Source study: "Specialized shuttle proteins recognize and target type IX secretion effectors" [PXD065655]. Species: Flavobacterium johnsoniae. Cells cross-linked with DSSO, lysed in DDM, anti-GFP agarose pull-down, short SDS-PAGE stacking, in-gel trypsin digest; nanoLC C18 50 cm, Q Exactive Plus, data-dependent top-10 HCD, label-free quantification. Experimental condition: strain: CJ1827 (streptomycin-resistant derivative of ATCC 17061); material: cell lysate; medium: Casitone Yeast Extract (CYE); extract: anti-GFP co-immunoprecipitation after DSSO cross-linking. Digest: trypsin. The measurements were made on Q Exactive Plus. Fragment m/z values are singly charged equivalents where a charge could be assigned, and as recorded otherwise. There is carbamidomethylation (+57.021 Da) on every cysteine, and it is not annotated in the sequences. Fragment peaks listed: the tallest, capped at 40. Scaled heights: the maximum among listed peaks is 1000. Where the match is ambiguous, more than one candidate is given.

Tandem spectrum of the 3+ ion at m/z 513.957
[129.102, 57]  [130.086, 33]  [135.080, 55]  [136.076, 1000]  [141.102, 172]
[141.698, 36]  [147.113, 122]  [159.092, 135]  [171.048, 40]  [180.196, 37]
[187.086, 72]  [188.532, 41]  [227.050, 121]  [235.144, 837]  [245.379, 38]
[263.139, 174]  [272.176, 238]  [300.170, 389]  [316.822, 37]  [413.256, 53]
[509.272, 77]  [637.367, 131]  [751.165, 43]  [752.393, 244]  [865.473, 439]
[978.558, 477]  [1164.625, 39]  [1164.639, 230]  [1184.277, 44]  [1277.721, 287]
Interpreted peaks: 147.113 is y1 +K, 509.272 is y5, 637.367 is y6 +K, 752.393 is y7 +D, 865.473 is y8 +I, 978.558 is y9 +L, 1164.639 is y10 +W, 1277.721 is y11 +L, 263.139 is b2 +YV, 129.102 is y1-H2O, 130.086 is y1-NH3, 235.144 is a2, 272.176 is internal-LW-CO, 300.170 is internal-LW, 413.256 is internal-LWL, 136.076 is imm. Y, 159.092 is imm. W
Interpretation: YVLWLIDKYAGAK
Reliability: 65%
Also possible: YVLWIIDKYAGAK 30%
Measured neutral mass: 1538.849 Da